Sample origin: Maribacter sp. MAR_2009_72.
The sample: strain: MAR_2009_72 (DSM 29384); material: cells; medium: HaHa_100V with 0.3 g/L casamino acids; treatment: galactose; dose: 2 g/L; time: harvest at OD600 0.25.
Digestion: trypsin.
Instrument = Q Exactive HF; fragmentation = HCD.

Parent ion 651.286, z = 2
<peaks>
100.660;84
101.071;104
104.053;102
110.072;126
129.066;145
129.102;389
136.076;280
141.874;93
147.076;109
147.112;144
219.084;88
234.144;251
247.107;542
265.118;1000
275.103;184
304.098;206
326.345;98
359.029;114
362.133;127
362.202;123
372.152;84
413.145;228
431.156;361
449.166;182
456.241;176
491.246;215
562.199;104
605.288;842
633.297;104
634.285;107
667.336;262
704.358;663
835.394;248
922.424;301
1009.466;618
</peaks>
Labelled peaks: {"147.11": "y1 +K", "234.14": "y2 +S", "362.20": "y3 +Q", "491.25": "y4 +E", "605.29": "y5 +N", "704.36": "y6 +V", "835.39": "y7 +M", "922.42": "y8 +S", "1009.47": "y9 +S", "129.10": "y1-H2O", "275.10": "b2-H2O", "362.13": "b3-H2O", "449.17": "b4-H2O", "265.12": "a2", "372.15": "int(NEQ)", "101.07": "Q immonium", "104.05": "M immonium", "136.08": "Y immonium"}
Proposed sequence: EYSSMVNEQSK, probability 99%
Modified residues: none | Molecular formula: C53H84N14O22S | Monoisotopic mass: 1300.5605 Da | Precursor neutral mass: 1300.557 Da